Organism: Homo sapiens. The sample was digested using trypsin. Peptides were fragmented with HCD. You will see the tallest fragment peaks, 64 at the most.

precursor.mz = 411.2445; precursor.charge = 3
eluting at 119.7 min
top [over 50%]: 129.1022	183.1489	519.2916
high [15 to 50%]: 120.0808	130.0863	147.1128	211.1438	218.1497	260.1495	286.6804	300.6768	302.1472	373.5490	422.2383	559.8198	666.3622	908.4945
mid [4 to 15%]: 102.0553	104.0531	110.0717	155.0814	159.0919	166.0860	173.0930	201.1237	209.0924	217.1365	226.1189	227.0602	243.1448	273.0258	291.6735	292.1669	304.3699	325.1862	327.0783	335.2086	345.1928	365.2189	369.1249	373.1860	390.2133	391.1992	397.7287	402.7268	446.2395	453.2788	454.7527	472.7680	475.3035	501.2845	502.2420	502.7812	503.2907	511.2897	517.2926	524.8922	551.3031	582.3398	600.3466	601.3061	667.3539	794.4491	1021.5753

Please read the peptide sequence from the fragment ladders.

For precursor m/z 411.2445 and charge 3+: neutral mass 1230.712 Da.

y series, read from the C-terminus, beginning at water plus a proton (19.018):
y1 147.1128: +128.0950 = K
y2 218.1497: +71.0369 = A
y3 365.2189: +147.0692 = F
y4 422.2383: +57.0194 = G
y5 519.2916: +97.0533 = P
y6 666.3622: +147.0706 = F
y7 794.4491: +128.0869 = K
y8 908.4945: +114.0454 = N
y9 1021.5753: +113.0808 = L/I
Final y -> MH+: 210.14 = a gap that could be L/I + P

Together the steps give <gap 210.14>LNKFPGFAK, with each open stretch written as its mass. L stands for leucine or isoleucine, which have the same mass.

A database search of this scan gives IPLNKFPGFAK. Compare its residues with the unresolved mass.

IP accounts for the 210.14 gap (calc. 210.137).
Whole peptide: calculated 1230.712 Da, measured 1230.712.

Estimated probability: 99%
Ions assigned:
- 519.29: y5
- 183.15: a2
- 129.10: y1-H2O
- 120.08: imm(F)
- 559.82: y10++
- 373.55: y10+++
- 260.15: y5++
- 666.36: y6
- 211.14: b2
- 147.11: y1
- 908.49: y8
- 302.15: int. FPG
- 130.09: y1-NH3
- 422.24: y4
- 218.15: y2
- 373.19: int. PGFA
- 794.45: y7
- 325.19: int. PLN
- 453.28: int. PLNK
- 600.35: int. PLNKF
- 243.14: int. NK
- 454.75: y8++
- 511.29: y9++
- 365.22: y3
- 155.08: int. PG
- 551.30: y10-NH3++
- 1021.58: y9
- 446.24: y8-NH3++
- 201.12: y2-NH3
- 502.78: y9-NH3++
- 390.21: int. NKF
- 397.73: y7++